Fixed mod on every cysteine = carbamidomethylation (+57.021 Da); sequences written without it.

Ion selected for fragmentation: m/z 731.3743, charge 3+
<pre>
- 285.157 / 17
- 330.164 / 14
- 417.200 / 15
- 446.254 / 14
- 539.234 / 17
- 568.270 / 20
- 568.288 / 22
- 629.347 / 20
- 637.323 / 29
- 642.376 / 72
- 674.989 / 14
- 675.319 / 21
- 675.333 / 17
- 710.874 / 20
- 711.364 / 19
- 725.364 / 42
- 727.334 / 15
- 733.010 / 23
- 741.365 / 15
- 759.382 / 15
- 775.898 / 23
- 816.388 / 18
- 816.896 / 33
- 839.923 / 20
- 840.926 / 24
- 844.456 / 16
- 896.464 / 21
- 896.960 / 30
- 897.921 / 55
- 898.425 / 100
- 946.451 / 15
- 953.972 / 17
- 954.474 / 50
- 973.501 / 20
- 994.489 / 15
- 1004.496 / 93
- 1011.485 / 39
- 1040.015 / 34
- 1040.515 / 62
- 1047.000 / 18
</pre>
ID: LATDLEEYGKVEAMPVLEGK
Probability correct: 0.99
Chemical formula: C97H158N22O33S
Theoretical neutral mass: 2191.1082 Da
Precursor mass error: -3.3 ppm
Matched intensity: 43%
Bonds covered: 11 of 19
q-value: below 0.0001
Observed mass: 2191.101 Da
Fragment ions:
mz,ion
446.254,y4
642.376,y6
844.456,y8
973.501,y9
629.347,y12++
710.874,y13++
839.923,y15++
896.464,y16++
953.972,y17++
1004.496,y18++
1040.015,y19++
725.364,parent-H2O+++
330.164,TDL internal
896.960,y16++ 13C
1040.515,y19++ 13C

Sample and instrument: The sample under study is from Flavobacterium sp. F52. Experimental condition: strain: DSM2064 (UW101); material: whole cells; medium: minimal A medium with xyloglucan. Protease for the digest: trypsin. MS used: Orbitrap Fusion.